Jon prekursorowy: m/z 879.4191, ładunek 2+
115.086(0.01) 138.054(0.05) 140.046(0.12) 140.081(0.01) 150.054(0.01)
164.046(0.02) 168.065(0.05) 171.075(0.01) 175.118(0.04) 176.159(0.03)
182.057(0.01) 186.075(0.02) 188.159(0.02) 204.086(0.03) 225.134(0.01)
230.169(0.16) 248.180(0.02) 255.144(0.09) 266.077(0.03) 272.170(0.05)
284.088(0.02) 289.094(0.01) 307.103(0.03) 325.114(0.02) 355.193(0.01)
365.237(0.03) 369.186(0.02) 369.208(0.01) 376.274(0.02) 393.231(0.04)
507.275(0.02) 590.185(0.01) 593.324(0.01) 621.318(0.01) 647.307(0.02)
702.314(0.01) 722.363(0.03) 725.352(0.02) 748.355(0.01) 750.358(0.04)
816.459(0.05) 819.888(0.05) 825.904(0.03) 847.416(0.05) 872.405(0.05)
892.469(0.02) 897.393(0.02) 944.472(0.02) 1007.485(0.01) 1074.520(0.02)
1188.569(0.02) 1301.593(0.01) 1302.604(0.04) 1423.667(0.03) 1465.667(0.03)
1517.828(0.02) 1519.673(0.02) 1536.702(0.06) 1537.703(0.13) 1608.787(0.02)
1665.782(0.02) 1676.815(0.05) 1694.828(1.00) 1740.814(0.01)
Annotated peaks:
y1 +R: 175.118
y2 +P: 272.170
y6: 647.307
y7 +T: 748.355
b1 +[+229.1629]-Y: 393.231
b2 +N: 507.275
b3 +N: 621.318
b4 +E: 750.358
b5 +M[+15.9949]: 897.393
y2-NH3: 255.144
y3-NH3: 369.186
y9-CH4SO: 944.472
y12-CH4SO: 1301.593
a1: 365.237
a3: 593.324
a4: 722.363
parent-CH4SO++: 847.416
cleaved tag: 230.169
Rank 1: [+229.1629]-YNNEM[+15.9949]ITSSSNPR [90%]
PTMs: a TMT 6/10/11-plex tag on the N-terminus and oxidation on M5 | Elemental formula: C69[13C]4H117N20[15N]O27S | Calculated mass: 1756.8253 Da | Error: -0.9 ppm | Share of listed intensity explained: 23% | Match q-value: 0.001

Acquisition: Species: Nematostella vectensis. The enzyme used for digestion was trypsin. Data acquired on Q Exactive.